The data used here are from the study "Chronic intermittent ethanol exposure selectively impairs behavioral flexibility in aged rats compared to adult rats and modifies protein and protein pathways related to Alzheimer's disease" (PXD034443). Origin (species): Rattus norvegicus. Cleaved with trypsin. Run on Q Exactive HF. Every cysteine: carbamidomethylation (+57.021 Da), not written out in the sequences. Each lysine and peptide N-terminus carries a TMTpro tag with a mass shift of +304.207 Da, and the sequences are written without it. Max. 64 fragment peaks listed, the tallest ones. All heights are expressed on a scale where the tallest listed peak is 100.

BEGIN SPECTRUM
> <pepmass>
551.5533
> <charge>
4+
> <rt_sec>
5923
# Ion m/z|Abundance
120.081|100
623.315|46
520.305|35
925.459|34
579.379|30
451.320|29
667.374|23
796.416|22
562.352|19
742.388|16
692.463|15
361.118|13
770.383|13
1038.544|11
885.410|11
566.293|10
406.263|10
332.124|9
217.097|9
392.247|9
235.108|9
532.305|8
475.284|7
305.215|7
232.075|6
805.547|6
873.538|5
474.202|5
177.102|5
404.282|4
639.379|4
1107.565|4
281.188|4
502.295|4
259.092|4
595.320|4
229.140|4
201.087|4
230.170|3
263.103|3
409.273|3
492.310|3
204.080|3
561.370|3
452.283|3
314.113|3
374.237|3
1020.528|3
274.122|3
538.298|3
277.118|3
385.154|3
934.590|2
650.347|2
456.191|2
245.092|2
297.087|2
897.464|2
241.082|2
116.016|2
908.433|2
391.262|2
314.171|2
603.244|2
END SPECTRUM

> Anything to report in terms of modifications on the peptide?
No modifications to list.

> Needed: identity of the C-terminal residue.
Lysine, symbol K.

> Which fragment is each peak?
120.08 → F immonium
520.31 → b2
925.46 → b5
579.38 → y2
451.32 → y1
667.37 → b3
796.42 → b4
562.35 → y2-NH3
692.46 → y3
361.12 → int(CAE)
1038.54 → b6
392.25 → b1
305.22 → whole tag
232.08 → int(CA)
805.55 → y4
474.20 → int(ELCA)
639.38 → a3
502.30 → b2-H2O
259.09 → int(EE)
201.09 → int(AE)
492.31 → a2
204.08 → int(CA-CO)
561.37 → y2-H2O
1020.53 → b6-H2O
274.12 → int(LC)
277.12 → int(FE)
934.59 → y5
650.35 → b3-NH3
897.46 → a5
241.08 → int(EE-H2O)
908.43 → b5-NH3
314.17 → int(AEL)

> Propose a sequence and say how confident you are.
SQFEELCAELLQK - near certain

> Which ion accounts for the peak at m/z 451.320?
The peak at m/z 451.320 is the ion y1, which here means the last residue (K), charge 1+.

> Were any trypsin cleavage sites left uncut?
Count: 0.